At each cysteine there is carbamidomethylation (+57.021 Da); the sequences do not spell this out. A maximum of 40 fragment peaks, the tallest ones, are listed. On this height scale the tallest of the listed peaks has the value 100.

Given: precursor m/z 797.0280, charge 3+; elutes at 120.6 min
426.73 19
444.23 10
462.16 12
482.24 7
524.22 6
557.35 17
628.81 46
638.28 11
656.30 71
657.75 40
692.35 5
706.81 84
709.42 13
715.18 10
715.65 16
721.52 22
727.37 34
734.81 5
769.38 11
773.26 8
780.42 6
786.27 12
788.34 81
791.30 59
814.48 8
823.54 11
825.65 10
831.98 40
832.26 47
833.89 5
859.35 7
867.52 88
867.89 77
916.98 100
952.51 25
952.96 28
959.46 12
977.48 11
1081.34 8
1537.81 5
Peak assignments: 916.98 = y19^2; 867.52 = y18^2; 706.81 = y15^2; 788.34 = y16^2; 656.30 = b6; 791.30 = precursor-H2O^3; 832.26 = y17^2; 628.81 = y13^2; 657.75 = y14^2; 727.37 = b7; 952.51 = y20^2; 426.73 = y9^2; 557.35 = b5; 709.42 = b7-H2O; 786.27 = a8; 462.16 = y10^2; 959.46 = b9-H2O; 638.28 = b6-H2O; 977.48 = b9; 769.38 = b15^2; 715.18 = y22-H2O^3; 814.48 = b8; 1081.34 = y22^2; 1537.81 = b15
Likeliest peptide: IDQEAVASYVGGEFAPNGGAHSGR, 90%
Calculated monoisotopic mass: 2388.1095 Da; Explained intensity: 76%; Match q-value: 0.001; Stretches of unproven order: I1-D2, Q3-E4, G12-F14, P16-R24

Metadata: The biological source of the sample is Desulfosarcina variabilis str. Montpellier. The sample: strain: 3be13; material: cell pellet. Protease for the digest: trypsin. The data come from Bruker Daltonics amaZon series. MS2 resolution: low (0.5 m/z tolerance).